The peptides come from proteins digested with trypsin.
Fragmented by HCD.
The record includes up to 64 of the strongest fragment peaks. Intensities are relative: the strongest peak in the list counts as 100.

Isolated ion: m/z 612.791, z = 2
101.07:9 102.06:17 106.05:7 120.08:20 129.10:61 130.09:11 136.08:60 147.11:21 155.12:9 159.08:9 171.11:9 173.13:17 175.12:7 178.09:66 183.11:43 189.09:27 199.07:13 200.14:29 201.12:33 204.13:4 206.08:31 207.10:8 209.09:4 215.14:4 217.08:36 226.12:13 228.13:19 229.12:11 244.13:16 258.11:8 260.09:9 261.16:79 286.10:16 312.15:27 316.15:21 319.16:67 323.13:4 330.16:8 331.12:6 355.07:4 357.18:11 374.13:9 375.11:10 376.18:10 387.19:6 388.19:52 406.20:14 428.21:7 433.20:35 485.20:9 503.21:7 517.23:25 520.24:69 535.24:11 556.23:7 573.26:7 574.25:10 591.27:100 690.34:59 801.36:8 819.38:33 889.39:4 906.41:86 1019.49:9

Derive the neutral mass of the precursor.
Applying (m/z − 1.00728) × 2 yields 1223.567 Da.

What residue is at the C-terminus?
K = lysine.

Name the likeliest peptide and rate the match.
[Acetyl]-YLSEVASGDNK [0.99]

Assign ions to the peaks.
y1 = 147.11, y2 = 261.16, y3 = 376.18, y4 = 433.20, y5 = 520.24, y6 = 591.27, y7 = 690.34, y8 = 819.38, y9 = 906.41, y10 = 1019.49, b1 = 206.08, b2 = 319.16, b3 = 406.20, b4 = 535.24, y1-H2O = 129.10, y1-NH3 = 130.09, y2-NH3 = 244.13, y5-NH3 = 503.21, y6-H2O = 573.26, y6-NH3 = 574.25, y8-H2O = 801.36, y9-NH3 = 889.39, b3-H2O = 388.19, b4-H2O = 517.23, a1 = 178.09, int(AS) = 159.08, int(VA) = 171.11, int(LS-CO) = 173.13, int(LS-H2O) = 183.11, int(SE-CO) = 189.09, int(SE-H2O) = 199.07, int(LS) = 201.12, int(SE) = 217.08, int(EV) = 229.12, int(SGD) = 260.09, int(LSE-H2O) = 312.15, int(SEV) = 316.15, int(LSE) = 330.16, int(ASGD) = 331.12, int(SGDN) = 374.13, immonium E = 102.06, immonium Y = 136.08

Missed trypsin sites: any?
No.

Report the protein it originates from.
14-3-3 protein beta/alpha (YWHAB, P31946), residues 130 to 140.

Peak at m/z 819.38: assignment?
The annotation at m/z 819.38 is y8, which stands for the last 8 residues (EVASGDNK), charge 1+.